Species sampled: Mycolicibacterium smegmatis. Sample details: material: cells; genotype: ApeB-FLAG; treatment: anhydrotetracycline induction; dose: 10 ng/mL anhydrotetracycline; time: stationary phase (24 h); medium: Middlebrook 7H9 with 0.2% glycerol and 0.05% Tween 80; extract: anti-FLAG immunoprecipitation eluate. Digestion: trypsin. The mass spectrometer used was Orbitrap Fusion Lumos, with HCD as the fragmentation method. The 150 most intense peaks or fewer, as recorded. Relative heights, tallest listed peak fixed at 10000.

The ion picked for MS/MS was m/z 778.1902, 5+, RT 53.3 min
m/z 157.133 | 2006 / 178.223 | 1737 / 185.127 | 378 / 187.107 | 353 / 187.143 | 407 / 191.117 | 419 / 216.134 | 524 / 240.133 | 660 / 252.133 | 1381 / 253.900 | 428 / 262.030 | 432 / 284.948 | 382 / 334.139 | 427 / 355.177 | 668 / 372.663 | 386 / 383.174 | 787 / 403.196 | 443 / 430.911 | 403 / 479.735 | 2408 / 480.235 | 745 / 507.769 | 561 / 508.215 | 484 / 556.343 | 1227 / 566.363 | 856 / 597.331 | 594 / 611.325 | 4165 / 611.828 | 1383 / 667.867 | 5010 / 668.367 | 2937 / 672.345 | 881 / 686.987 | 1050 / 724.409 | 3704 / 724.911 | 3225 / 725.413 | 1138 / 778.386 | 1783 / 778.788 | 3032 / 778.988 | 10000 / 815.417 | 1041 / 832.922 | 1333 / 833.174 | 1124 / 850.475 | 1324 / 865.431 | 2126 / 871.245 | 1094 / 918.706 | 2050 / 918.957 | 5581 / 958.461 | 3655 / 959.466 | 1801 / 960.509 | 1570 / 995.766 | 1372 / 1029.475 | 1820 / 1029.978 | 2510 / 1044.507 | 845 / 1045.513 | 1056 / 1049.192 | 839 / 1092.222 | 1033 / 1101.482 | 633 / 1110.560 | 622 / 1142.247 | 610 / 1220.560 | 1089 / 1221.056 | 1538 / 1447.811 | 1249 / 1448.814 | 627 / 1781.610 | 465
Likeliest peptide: VFGGRLHPTQQILPPGMPGYEEFTLYPGPDMDKAK (60%)
Measured neutral mass: 3885.915 Da
Assigned peaks: 958.461 y_9, 479.735 y_9(2+), 1029.475 y_18(2+), 1220.560 y_22(2+), 611.325 b_11(2+), 667.867 b_12(2+), 1447.811 b_13, 724.409 b_13(2+), 252.133 int. PPG, 383.174 int. PPGM, 480.235 y_9(2+)+i, 611.828 b_11(2+)+i, 668.367 b_12(2+)+i, 724.911 b_13(2+)+i, 725.413 b_13(2+)+2i, 959.466 y_9+i, 1029.978 y_18(2+)+i, 1221.056 y_22(2+)+i, 1448.814 b_13+i